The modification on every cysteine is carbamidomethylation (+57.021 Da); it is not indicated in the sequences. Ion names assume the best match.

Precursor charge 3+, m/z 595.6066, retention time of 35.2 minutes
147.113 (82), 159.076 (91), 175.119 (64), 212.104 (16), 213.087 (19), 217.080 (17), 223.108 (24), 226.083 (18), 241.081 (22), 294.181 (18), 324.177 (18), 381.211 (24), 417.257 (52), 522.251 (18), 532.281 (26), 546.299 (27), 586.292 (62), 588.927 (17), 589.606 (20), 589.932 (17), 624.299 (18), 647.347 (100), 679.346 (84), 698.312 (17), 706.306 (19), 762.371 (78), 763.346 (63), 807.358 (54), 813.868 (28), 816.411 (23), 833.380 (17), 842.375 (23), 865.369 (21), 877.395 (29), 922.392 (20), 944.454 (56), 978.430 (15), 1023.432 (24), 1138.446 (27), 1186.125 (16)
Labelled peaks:
147.113: y1 +K
417.257: y3 +RN
546.299: y4 +E
647.347: y5 +T
324.177: y5^2
762.371: y6 +D
877.395: y7 +D
978.430: y8 +T
763.346: y12^2
813.868: y13^2 +T
842.375: y14^2 +G
159.076: b2 +TG
807.358: b7
1023.432: b9 +TD
1138.446: b10 +D
833.380: y14-H2O^2
589.606: precursor-H2O^3
589.932: precursor-NH3^3
217.080: internal DT
Assignment: TGTFREDTDDTERNK
Probability correct: 99%
Elemental formula: C71H113N23O31
Monoisotopic mass: 1783.7973 Da
Bond coverage: 10 of 14
From protein: Ubiquitin carboxyl-terminal hydrolase 8 (USP8, P40818)
Species: Homo sapiens
Observed mass: 1783.798 Da

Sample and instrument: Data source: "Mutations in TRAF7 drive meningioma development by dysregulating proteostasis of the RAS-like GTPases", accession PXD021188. The sample analysed here came from Homo sapiens. Enzyme: trypsin. Measurements were performed with Q Exactive HF as the instrument.